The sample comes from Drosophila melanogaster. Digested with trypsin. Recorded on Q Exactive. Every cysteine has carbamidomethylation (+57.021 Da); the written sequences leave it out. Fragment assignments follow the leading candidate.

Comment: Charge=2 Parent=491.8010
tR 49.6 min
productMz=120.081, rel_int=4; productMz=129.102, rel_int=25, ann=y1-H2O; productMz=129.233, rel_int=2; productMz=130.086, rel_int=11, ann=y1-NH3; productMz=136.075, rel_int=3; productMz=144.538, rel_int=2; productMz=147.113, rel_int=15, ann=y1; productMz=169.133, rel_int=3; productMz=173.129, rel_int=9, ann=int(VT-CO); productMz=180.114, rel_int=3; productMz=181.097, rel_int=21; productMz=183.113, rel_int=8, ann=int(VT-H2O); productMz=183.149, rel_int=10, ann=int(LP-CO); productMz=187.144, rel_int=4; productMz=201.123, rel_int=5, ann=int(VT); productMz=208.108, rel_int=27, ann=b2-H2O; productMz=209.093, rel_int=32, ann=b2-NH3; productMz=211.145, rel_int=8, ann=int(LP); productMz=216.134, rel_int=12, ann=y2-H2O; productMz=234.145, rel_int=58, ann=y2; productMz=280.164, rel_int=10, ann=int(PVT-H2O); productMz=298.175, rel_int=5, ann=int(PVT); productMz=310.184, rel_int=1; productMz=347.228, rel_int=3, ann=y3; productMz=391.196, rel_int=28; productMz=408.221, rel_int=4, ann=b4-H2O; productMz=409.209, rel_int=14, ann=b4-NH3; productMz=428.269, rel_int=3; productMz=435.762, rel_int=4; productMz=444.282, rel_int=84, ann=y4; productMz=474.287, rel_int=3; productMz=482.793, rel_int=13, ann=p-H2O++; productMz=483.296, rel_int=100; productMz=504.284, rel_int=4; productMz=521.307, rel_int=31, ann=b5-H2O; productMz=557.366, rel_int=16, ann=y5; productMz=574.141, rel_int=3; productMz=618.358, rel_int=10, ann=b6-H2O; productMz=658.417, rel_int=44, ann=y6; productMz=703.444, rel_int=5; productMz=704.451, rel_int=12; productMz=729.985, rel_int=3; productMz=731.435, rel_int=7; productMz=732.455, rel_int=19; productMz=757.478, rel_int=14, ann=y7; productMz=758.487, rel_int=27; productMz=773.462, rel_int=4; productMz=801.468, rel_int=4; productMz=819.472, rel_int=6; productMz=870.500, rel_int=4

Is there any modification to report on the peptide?
No.

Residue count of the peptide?
Peptide length = 9 residues.

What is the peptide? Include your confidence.
QPVTLPISK (very high)

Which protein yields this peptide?
AT05366p (bs29f09.y1, Q86BK2), residues 266 to 274; it is shared, with other genes numbering 1.

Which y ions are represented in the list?
y1, y2, y3, y4, y5, y6 and y7.

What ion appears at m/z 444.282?
The annotation at m/z 444.282 is y4, which stands for the last 4 residues (PISK), charge 1+.